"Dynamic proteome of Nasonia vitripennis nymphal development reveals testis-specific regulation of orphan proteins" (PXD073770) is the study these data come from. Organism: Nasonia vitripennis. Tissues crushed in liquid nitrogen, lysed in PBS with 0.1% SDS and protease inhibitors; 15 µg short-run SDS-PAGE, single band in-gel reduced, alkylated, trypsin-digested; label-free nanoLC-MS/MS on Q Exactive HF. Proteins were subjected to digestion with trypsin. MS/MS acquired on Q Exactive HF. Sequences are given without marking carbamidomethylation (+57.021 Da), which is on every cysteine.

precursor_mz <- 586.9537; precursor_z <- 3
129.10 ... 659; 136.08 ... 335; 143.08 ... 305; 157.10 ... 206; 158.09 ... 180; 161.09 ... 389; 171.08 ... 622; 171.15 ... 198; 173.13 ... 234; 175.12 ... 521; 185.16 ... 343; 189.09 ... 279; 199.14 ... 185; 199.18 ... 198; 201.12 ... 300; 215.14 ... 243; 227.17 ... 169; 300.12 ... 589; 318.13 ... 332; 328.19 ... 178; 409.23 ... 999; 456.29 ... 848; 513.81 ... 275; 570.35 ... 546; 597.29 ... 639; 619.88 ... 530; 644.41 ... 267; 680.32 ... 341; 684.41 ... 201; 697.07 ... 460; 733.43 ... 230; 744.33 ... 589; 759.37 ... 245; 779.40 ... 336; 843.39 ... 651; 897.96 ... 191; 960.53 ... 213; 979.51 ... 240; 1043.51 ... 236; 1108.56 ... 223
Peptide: STELGVESIVM(ox)GMPHR
Confidence: probable, 95%
Modifications: oxidation on M11
Mass error: -2.7 ppm
Backbone bonds with an ion: 8 of 15
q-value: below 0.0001
Fragment matches: 175.12 [y1]; 409.23 [y3]; 597.29 [y5]; 744.33 [y6]; 843.39 [y7]; 1043.51 [y9]; 189.09 [b2]; 318.13 [b3]; 158.09 [y1-17]; 680.32 [y6-64]; 779.40 [y7-64]; 979.51 [y9-64]; 1108.56 [y10-64]; 171.08 [b2-18]; 300.12 [b3-18]; 161.09 [a2]; 129.10 [internal GV-28]; 157.10 [internal GV]; 173.13 [internal SI-28]; 201.12 [internal SI]